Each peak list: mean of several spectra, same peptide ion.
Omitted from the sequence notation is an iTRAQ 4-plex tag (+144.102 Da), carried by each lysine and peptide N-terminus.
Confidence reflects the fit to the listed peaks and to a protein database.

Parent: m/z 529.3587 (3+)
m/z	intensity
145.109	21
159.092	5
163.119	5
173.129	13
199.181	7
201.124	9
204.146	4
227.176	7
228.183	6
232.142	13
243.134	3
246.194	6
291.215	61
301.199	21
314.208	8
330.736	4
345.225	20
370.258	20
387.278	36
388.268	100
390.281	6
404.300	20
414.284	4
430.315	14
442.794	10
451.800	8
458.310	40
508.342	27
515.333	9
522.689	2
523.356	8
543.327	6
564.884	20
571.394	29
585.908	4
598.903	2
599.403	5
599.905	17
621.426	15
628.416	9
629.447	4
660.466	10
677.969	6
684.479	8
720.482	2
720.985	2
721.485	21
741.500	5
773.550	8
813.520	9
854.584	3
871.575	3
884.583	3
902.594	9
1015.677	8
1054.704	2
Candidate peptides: {"SILIIEIKPK": "99%"}
Modifications: only the fixed ones
Matched intensity: 77%
Peak identities: 145.109 [whole tag]; 199.181 [int. IL-CO]; 204.146 [a1]; 227.176 [int. IL]; 232.142 [b1]; 243.134 [int. IE]; 291.215 [y1]; 330.736 [y3^2+]; 345.225 [b2]; 370.258 [y2-H2O]; 387.278 [y4^2+]; 388.268 [y2]; 430.315 [a3]; 442.794 [y5-H2O^2+]; 451.800 [y5^2+]; 458.310 [b3]; 508.342 [y6^2+]; 515.333 [int. EIK]; 523.356 [p-H2O^3+]; 564.884 [y7^2+]; 571.394 [b4]; 599.905 [b8^2+]; 621.426 [y8^2+]; 628.416 [int. IEIK]; 660.466 [y3]; 677.969 [y9^2+]; 684.479 [b5]; 773.550 [y4]; 813.520 [b6]; 884.583 [y5-H2O]; 902.594 [y5]; 1015.677 [y6]

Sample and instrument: Sample: Plasmodium falciparum. Fragmented using HCD.